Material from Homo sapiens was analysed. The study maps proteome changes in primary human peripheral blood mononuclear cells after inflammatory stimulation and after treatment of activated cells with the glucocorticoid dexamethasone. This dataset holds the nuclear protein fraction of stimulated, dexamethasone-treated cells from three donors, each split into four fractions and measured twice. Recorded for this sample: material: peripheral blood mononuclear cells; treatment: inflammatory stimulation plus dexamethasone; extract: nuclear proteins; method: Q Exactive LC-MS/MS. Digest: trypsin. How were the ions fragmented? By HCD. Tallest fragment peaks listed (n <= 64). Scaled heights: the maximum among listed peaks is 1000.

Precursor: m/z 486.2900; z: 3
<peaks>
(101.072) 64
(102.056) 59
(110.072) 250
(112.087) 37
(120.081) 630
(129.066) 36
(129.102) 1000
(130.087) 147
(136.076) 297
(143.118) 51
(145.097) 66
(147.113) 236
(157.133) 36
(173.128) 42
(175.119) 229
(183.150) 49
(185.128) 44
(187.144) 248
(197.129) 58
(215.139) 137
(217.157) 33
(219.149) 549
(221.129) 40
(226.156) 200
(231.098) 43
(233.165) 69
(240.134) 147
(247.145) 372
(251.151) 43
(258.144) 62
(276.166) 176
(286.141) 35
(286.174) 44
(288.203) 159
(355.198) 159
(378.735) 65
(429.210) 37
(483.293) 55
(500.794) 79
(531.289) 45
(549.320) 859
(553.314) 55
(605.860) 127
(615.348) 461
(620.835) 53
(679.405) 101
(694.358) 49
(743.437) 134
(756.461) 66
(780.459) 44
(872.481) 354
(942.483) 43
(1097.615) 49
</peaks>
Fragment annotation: 549.320 [y(9)²⁺], 120.081 [imm. F], 219.149 [a(2)], 615.348 [y(5)], 247.145 [b(2)], 872.481 [y(7)], 175.119 [y(1)], 226.156 [PK internal], 276.166 [y(2)], 355.198 [PKE internal], 240.134 [KE-H2O internal], 743.437 [y(6)], 605.860 [y(10)²⁺], 679.405 [y(11)²⁺], 500.794 [y(8)²⁺], 258.144 [KE internal], 102.056 [imm. E], 483.293 [PKEK internal], 1097.615 [y(9)], 231.098 [ET internal], 112.087 [imm. R-NH3]
Proposed peptide: VFIPKEKPIETR
Posterior probability: 99%
Modified residues: none; Formula: C68H113N17O18; Error: +2.2 ppm; Explained intensity: 57%; Protein's organism: Homo sapiens; Neutral mass: 1455.848 Da